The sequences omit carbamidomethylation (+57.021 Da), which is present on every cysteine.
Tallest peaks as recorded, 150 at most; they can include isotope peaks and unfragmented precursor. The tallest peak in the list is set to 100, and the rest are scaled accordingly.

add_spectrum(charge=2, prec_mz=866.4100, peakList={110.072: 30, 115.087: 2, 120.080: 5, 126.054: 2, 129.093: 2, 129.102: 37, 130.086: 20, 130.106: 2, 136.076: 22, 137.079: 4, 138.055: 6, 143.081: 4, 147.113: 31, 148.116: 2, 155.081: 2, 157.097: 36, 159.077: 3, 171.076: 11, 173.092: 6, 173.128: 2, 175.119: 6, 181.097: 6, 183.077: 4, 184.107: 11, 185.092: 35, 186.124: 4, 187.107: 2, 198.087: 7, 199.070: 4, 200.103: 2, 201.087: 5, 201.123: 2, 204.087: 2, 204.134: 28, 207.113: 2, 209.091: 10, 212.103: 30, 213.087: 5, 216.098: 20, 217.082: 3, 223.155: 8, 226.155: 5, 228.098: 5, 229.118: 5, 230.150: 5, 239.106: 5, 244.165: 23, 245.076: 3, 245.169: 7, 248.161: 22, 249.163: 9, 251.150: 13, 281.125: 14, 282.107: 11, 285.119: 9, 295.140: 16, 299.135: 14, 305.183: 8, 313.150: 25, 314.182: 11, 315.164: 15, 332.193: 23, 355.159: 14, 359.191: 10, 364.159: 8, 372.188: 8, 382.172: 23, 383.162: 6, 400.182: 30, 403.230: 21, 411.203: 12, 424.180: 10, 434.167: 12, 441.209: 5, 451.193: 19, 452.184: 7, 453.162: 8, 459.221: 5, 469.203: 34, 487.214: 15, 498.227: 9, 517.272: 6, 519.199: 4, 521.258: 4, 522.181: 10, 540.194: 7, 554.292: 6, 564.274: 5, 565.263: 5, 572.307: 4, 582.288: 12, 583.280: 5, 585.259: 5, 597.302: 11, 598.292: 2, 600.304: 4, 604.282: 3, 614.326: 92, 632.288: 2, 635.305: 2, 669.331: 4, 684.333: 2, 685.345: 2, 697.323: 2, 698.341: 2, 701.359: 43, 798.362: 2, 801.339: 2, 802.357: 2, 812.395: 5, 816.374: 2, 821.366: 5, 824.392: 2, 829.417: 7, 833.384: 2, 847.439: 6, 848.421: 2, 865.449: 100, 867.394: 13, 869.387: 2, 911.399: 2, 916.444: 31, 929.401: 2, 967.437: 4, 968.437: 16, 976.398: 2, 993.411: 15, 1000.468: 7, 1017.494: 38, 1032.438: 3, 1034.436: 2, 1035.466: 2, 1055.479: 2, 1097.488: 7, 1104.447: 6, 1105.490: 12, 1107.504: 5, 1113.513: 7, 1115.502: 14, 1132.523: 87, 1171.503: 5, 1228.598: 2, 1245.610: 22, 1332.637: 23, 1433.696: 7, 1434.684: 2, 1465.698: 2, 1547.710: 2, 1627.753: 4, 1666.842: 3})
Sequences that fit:
1. SPNTSIN[+0.9840]TSQSPNAQGK (very high, 99%)
PTMs: deamidation on N7; Molecular formula: C69H114N22O30; Calculated monoisotopic mass: 1730.8071 Da; Explained intensity: 58%; Stretches of unproven order: S1-P2
Annotation: 129.102 y1-H2O, 130.086 y1-NH3, 130.106 y1-H2O M+1, 147.113 y1, 148.116 y1 M+1, 157.097 a2, 173.128 internal-SI-CO, 184.107 internal-PN-CO, 185.092 b2, 186.124 y2-H2O, 187.107 y2-NH3, 198.087 internal-NT-H2O, 199.070 internal-N[+0.9840]T-H2O, 200.103 internal-AQ, 201.123 internal-SI, 204.134 y2, 212.103 internal-PN, 216.098 internal-NT, 217.082 internal-N[+0.9840]T, 229.118 internal-IN[+0.9840], 281.125 b3-H2O, 282.107 b3-NH3, 295.140 internal-PNT-H2O, 299.135 b3, 313.150 internal-PNT, 314.182 y3-H2O, 315.164 y3-NH3, 332.193 y3, 372.188 a4, 382.172 b4-H2O, 400.182 b4, 403.230 y4, 459.221 a5, 469.203 b5-H2O, 487.214 b5, 517.272 y5, 572.307 a6, 582.288 b6-H2O, 597.302 y6-NH3, 600.304 b6, 614.326 y6, 684.333 y7-NH3, 701.359 y7, 798.362 b8-H2O, 812.395 y8-NH3, 816.374 b8, 829.417 y8, 916.444 y9, 1000.468 y10-NH3, 1017.494 y10, 1115.502 y11-NH3, 1132.523 y11, 1245.610 y12, 1332.637 y13, 1433.696 y14, 1627.753 y16-NH3

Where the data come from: Organisms in this study: Spodoptera frugiperda and Trichoplusia ni. Recorded for this sample: strain: Sf21; material: cells; extract: tryptic peptides, high pH reversed-phase prefractionated; method: MaxQuant Andromeda peak list, HCD FTMS. The protease here was trypsin. Note that fragments of known charge are reported as if singly charged.